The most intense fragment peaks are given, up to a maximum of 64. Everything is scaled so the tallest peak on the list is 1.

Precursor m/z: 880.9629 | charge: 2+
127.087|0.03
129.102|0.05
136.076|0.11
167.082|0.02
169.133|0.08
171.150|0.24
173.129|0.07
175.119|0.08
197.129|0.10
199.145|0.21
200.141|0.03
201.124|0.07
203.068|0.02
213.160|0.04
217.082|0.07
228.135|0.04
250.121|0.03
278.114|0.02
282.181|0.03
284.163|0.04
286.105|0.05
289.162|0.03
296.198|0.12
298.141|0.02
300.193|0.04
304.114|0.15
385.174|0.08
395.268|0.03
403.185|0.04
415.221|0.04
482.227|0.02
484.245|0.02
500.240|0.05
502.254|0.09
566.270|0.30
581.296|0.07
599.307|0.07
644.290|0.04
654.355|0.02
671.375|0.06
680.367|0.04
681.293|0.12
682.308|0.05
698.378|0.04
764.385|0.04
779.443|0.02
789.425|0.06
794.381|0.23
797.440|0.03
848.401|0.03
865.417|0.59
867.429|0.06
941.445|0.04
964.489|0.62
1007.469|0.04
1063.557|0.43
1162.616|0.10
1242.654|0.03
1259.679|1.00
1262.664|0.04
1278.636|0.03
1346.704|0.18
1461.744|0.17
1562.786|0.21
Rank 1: VVTDSPVVVALDYNNR (99%)
Elemental formula: C77H125N21O26 | Mass error: +0.4 ppm | Bond coverage: 13 of 15 | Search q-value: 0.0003 | From protein: Orotidine 5'-phosphate decarboxylase (pyrF, A0ABD0BUA1) | Protein positions: 11-26 | Species: Enterobacter cloacae | Observed mass: 1759.911 Da | Order taken from the database: Y13-N14
Peak assignments: 136.076 is immonium Y, 169.133 is internal-PV-CO, 171.150 is a2, 173.129 is internal-VT-CO, 175.119 is y1, 197.129 is internal-PV, 199.145 is b2, 201.124 is internal-VT, 203.068 is internal-DS, 217.082 is internal-TD, 250.121 is internal-YN-CO, 278.114 is internal-YN, 282.181 is b3-H2O, 284.163 is internal-SPV, 286.105 is internal-TDS-H2O, 289.162 is y2, 296.198 is internal-PVV, 300.193 is b3, 304.114 is internal-TDS, 395.268 is internal-PVVV, 403.185 is internal-VTDS, 415.221 is b4, 484.245 is b5-H2O, 502.254 is b5, 566.270 is y4, 581.296 is b6-H2O, 599.307 is b6, 680.367 is b7-H2O, 681.293 is y5, 682.308 is y5 isotope, 698.378 is b7, 779.443 is b8-H2O, 794.381 is y6, 797.440 is b8, 848.401 is y7-NH3, 865.417 is y7, 964.489 is y8, 1063.557 is y9, 1162.616 is y10, 1242.654 is y11-NH3, 1259.679 is y11, 1346.704 is y12, 1461.744 is y13, 1562.786 is y14

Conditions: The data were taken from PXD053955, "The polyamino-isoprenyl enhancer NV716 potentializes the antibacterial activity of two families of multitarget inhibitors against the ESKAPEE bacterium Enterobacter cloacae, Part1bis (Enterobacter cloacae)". The sample derives from Enterobacter cloacae. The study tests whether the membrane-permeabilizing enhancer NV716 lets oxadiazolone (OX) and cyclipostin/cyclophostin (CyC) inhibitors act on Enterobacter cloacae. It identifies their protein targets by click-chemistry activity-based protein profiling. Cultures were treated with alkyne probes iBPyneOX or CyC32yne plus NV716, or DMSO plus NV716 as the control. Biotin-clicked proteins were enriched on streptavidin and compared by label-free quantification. The digestion used trypsin. The instrument used was Q Exactive Plus. Peaks come from MaxQuant's processed lists, in which most multiply charged fragments are given as 1+.